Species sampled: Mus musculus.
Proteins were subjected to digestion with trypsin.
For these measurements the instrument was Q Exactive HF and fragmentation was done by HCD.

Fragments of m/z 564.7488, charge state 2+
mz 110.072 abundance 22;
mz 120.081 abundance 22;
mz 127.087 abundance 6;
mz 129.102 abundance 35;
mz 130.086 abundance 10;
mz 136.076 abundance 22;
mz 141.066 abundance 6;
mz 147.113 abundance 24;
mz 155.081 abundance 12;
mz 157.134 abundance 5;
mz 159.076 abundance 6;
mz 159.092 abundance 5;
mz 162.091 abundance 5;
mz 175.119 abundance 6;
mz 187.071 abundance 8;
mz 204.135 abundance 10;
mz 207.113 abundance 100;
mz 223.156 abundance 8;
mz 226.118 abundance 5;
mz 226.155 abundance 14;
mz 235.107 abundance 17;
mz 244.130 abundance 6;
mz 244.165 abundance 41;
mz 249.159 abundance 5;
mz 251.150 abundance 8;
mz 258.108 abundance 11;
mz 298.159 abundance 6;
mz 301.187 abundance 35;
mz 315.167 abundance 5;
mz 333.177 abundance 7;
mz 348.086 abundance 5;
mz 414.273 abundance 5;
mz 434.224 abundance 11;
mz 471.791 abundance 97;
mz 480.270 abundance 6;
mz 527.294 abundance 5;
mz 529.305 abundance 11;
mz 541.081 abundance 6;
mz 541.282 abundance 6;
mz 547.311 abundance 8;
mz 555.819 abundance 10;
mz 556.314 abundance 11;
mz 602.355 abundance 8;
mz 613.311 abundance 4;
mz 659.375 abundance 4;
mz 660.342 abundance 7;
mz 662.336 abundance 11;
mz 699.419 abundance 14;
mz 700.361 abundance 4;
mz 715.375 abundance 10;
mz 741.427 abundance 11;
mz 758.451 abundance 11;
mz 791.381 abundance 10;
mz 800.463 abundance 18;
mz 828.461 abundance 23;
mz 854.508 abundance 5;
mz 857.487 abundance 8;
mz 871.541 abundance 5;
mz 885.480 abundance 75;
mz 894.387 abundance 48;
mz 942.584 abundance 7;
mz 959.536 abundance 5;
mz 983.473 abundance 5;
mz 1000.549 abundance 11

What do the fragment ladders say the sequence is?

The neutral mass calculated from the precursor m/z 564.7488 and charge 2+ is 1127.483 Da.

y series, read from the C-terminus, starting from water plus a proton (19.018):
y1 147.113: +128.095 = K
y2 204.135: +57.022 = G
y3 333.177: +129.042 = E
y4 434.224: +101.047 = T
y5 547.311: +113.087 = L/I
y6 662.336: +115.025 = D
y7 791.381: +129.045 = E
y8 894.387: +103.006 = C
What is left from the last y ion to MH+: 234.10 = possibly A + Y, or F + S, or H + P

So far the sequence reads [234.10 Da]CEDLTEGK, with masses in place of the unread parts. L stands for leucine or isoleucine, which have the same mass.

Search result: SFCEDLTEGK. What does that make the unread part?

234.10 Da is SF, whose residues add up to 234.100.
The peptide's calculated mass is 1127.480 Da.

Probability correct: 99%
Assigned peaks: [(120.081, "immonium F"), (129.102, "y1-H2O"), (130.086, "y1-NH3"), (147.113, "y1"), (204.135, "y2"), (207.113, "a2"), (235.107, "b2"), (315.167, "y3-H2O"), (333.177, "y3"), (348.086, "internal CED"), (434.224, "y4"), (547.311, "y5"), (662.336, "y6"), (791.381, "y7"), (894.387, "y8")]